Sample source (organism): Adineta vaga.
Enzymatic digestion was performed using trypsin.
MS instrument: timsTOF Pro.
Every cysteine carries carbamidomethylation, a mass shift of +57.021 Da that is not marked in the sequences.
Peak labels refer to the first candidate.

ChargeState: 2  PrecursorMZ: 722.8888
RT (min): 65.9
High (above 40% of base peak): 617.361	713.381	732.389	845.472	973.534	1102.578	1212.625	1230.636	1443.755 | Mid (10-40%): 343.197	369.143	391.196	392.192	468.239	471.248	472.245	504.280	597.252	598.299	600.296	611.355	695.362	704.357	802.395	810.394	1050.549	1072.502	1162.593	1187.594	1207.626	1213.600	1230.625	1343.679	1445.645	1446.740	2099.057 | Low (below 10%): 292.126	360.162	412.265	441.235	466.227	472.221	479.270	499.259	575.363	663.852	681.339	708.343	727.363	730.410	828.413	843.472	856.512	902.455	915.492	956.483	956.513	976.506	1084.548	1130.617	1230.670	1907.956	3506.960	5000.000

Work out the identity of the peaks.
343.197 b3; 391.196 y3; 472.245 b4; 504.280 y4; 600.296 b5; 617.361 y5; 663.852 y11-NH3 2+; 695.362 b6-H2O; 713.381 b6; 732.389 y6; 810.394 b7-H2O; 828.413 b7; 845.472 y7; 956.513 y8-NH3; 973.534 y8; 1084.548 y9-H2O; 1102.578 y9; 1212.625 y10-H2O; 1213.600 y10-NH3; 1230.636 y10

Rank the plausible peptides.
TLQEQLDLLTDR, firm

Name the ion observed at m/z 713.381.
m/z 713.381 represents b6, namely the first 6 residues (TLQEQL), charge 1+.

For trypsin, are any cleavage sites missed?
None.

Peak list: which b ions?
b3, b4, b5, b6 and b7.